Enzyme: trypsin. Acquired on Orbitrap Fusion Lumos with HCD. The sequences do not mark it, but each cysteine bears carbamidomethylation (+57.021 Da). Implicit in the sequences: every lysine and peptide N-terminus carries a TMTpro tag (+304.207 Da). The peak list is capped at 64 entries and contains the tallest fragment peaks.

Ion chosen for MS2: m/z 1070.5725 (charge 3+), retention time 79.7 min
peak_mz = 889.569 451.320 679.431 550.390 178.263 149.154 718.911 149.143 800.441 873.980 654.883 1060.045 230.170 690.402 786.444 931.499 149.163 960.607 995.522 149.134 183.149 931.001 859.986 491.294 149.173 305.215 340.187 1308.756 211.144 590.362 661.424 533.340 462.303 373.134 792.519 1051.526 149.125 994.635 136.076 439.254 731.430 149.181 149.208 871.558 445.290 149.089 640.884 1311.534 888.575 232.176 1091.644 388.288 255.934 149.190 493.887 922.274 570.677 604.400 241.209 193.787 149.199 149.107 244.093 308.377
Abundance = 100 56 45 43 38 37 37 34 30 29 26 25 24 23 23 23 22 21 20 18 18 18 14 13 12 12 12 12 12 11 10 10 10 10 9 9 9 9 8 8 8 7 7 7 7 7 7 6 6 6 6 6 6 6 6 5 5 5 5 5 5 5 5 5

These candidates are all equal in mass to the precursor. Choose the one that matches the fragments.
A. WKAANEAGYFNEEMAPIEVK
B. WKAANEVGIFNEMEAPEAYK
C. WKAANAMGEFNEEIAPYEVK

Option: A; peptide: WKAANEAGYFNEEMAPIEVK. The matched b and y ions number 22 for A, 8 for B and 8 for C.

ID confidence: good
Assigned peaks:
- 889.569: y5
- 451.320: y1
- 679.431: y3
- 550.390: y2
- 718.911: b8^2
- 800.441: b9^2
- 873.980: b10^2
- 654.883: b6^2
- 1060.045: b13^2
- 690.402: b7^2
- 931.499: b11^2 13C
- 960.607: y6
- 995.522: b12^2
- 183.149: PI-CO internal
- 931.001: b11^2
- 491.294: b1
- 305.215: cleaved tag
- 340.187: PIE internal
- 1308.756: b6
- 211.144: PI internal
- 590.362: b5^2
- 661.424: y3-H2O
- 533.340: b4^2
- 462.303: b2^2
- 373.134: NEE internal
- 792.519: y4
- 1051.526: b13-NH3^2
- 994.635: b3
- 136.076: immonium Y
- 439.254: PIEV internal
- 871.558: y5-H2O
- 445.290: y5^2
- 1091.644: y7
- 244.093: NE internal